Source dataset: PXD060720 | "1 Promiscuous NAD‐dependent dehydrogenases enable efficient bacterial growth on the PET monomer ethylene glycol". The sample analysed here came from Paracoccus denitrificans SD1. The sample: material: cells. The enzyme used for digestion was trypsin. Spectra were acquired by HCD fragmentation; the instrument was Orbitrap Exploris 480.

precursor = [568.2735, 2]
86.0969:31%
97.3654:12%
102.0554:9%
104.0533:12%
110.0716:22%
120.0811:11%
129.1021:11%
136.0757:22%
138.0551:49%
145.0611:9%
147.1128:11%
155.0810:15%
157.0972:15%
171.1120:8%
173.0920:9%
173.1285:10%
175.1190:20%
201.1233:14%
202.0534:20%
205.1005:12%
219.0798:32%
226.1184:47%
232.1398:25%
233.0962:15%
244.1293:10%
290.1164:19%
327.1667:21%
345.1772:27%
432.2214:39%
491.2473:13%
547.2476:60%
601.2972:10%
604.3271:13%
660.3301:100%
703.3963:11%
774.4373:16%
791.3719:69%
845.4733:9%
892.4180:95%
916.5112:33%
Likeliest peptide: GSVTMLDAEGR, probability 99%
Modifications: none | Error: -1.3 ppm | Explained intensity: 63% | Cleavages seen: 8 of 10 | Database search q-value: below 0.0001 | Protein's organism: Paracoccus denitrificans | Neutral mass: 1134.532 Da
Peak assignments: y(6) at 660.3301, y(8) at 892.4180, y(7) at 791.3719, y(5) at 547.2476, b(3)-H2O at 226.1184, y(4) at 432.2214, immonium L/I at 86.0969, b(4) at 345.1772, y(2) at 232.1398, b(4)-H2O at 327.1667, y(1) at 175.1190, TM internal at 233.0962, VT internal at 201.1233, immonium M at 104.0533, TM-CO internal at 205.1005, VT-CO internal at 173.1285, b(3) at 244.1293, immonium E at 102.0554, b(2) at 145.0611